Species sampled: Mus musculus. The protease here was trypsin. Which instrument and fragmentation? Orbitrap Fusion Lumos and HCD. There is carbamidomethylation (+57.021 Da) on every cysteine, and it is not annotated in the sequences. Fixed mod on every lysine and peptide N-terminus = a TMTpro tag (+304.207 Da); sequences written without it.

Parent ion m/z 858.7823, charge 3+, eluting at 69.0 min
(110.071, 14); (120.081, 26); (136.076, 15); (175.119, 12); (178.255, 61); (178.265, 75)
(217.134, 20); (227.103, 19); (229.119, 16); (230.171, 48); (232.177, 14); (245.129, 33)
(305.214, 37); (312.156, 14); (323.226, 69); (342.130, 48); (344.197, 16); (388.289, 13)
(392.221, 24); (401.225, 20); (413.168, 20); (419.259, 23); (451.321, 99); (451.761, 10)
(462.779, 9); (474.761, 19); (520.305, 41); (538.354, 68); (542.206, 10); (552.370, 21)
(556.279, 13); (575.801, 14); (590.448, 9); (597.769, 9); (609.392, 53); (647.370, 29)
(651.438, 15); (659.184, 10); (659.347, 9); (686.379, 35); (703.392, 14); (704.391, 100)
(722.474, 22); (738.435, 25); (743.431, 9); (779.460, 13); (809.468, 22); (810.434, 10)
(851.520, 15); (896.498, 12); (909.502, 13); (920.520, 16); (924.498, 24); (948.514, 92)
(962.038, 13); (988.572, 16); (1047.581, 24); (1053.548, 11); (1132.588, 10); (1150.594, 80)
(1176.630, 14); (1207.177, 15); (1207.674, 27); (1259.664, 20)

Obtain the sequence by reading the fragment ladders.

Since the precursor at m/z 858.7823 has charge 3+, its neutral mass is 2573.325 Da.

y ions: C-terminus first, starting mass water plus a proton (19.018):
y1 451.321: +432.303 = K(+304.21)
y2 538.354: +87.033 = S
y3 609.392: +71.038 = A
y4 738.435: +129.043 = E
y5 809.468: +71.033 = A
y6 924.498: +115.030 = D
y7 1053.548: +129.050 = E
y8 1150.594: +97.046 = P
Going from the last y ion to the whole peptide (MH+): 1423.74 = an open gap

b ladder, starting at 1.007 for a proton, read from the N-terminus:
b1 419.259: +418.252 = N with the terminal +304.21
b2 520.305: +101.046 = T
b4 704.391: +184.086 = a gap that could be P + S
b6 948.514: +244.123 = a gap that could be F + P, or L/I + M
b7 1047.581: +99.067 = V
b8 1176.630: +129.049 = E

The complement of y 1150.594 lies 248.12 from b 1176.630: a gap that could be F + T

These steps get as far as NT{184.086}{244.123}VE{248.12}PEDAEASK, leaving the gaps open.

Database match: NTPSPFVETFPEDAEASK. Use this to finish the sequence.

The gap of 184.086 is PS, calculated 184.085.
The gap of 244.123 is PF, calculated 244.121.
The gap of 248.12 is TF, calculated 248.116.
The whole peptide comes to 2573.315 Da, against 2573.325 measured.

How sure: 99%
Ions assigned: 704.391 b4, 451.321 y1, 948.514 b6, 1150.594 y8, 538.354 y2, 609.392 y3, 342.130 internal PED, 520.305 b2, 305.214 whole tag, 686.379 b4-H2O, 245.129 internal PF, 120.081 imm(F), 738.435 y4, 924.498 y6, 1047.581 b7, 419.259 b1, 809.468 y5, 413.168 internal PEDA, 217.134 internal PF-CO, 1259.664 b9-H2O, 227.103 internal PE, 229.119 internal VE, 344.197 internal PFV, 920.520 a6, 575.801 y8²⁺, 1176.630 b8, 1053.548 y7, 1132.588 y8-H2O